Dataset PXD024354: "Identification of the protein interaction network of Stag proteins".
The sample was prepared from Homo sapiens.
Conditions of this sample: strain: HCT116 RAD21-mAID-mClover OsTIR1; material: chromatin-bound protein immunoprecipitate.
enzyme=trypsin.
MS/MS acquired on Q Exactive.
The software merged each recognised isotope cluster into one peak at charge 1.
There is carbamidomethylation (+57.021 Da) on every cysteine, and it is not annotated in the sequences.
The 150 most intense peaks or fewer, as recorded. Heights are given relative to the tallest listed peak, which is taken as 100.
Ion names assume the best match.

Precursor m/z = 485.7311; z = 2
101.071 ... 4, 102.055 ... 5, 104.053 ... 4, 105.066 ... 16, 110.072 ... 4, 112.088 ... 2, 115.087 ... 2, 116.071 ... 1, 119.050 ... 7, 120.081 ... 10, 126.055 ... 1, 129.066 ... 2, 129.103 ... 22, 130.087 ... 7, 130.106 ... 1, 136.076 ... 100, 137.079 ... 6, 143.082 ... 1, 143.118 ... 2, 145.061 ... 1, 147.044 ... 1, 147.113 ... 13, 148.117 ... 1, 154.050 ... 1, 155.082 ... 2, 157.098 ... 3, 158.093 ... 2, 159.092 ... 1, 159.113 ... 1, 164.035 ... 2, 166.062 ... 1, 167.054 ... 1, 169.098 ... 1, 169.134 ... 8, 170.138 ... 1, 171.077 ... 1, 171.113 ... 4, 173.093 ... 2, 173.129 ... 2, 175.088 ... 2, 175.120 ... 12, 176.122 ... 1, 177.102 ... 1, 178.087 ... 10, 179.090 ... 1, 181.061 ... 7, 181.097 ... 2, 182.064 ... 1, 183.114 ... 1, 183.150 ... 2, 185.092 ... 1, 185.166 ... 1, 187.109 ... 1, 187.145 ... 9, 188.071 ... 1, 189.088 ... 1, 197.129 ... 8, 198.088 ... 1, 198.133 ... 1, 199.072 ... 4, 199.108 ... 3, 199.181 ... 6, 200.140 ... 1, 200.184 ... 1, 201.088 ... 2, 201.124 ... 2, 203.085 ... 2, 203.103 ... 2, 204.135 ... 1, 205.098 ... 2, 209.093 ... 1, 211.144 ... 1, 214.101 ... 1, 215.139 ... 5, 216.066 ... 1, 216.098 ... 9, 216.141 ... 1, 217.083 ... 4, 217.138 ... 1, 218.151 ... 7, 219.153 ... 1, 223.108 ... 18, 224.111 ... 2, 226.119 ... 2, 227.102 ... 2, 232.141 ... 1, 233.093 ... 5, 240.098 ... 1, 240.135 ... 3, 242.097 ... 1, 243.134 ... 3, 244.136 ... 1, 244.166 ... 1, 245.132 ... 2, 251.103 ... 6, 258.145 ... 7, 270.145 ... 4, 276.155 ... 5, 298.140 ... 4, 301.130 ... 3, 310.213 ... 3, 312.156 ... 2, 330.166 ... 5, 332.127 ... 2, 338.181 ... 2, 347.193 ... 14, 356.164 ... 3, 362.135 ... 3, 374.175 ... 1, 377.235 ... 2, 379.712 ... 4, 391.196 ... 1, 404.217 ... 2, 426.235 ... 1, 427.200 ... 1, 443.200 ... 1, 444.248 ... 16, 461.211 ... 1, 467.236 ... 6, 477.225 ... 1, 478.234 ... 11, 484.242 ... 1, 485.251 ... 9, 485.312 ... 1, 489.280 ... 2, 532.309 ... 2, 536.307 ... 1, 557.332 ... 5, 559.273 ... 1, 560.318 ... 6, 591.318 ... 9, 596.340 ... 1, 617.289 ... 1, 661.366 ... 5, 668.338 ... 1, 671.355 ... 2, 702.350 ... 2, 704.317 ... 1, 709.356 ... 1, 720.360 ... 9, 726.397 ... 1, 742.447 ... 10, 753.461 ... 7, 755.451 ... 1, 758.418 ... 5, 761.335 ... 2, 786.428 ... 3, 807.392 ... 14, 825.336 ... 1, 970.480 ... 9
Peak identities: y1 = 147.113, y2 = 276.155, y3 = 347.193, y4 = 478.234, y5 = 591.318, y6 = 720.360, y7 = 807.392, b2 = 251.103, y1-H2O = 129.103, y1-NH3 = 130.087, y2-H2O = 258.145, y3-NH3 = 330.166, y4-NH3 = 461.211, y6-H2O = 702.350, b2-H2O = 233.093, b3-H2O = 362.135, a2 = 223.108, internal AE-CO = 173.093, internal SE-CO = 189.088, internal SE-H2O = 199.072, internal AE = 201.088, internal MA = 203.085, internal EI-CO = 215.139, internal SE = 217.083, internal IM-CO = 217.138, internal EI = 243.134, internal IM = 245.132, internal MAE = 332.127, internal EIM-H2O = 356.164, internal EIM = 374.175, imm. E = 102.055, imm. M = 104.053, imm. Y = 136.076, y1-H2O M+1 = 130.106, imm. Y M+1 = 137.079, y1 M+1 = 148.117, internal EI-CO M+1 = 216.141, a2 M+1 = 224.111, internal EI M+1 = 244.136
Candidate sequences:
1. YSEIMAEK [very strong, 99%]
Modified residues: none
Calculated mass: 969.4477 Da
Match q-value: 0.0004
Protein match: Deoxynucleotidyltransferase terminal-interacting protein 2 (DNTTIP2, Q5QJE6)
Residues: 732-739
Organism: Homo sapiens
Order taken from the database: none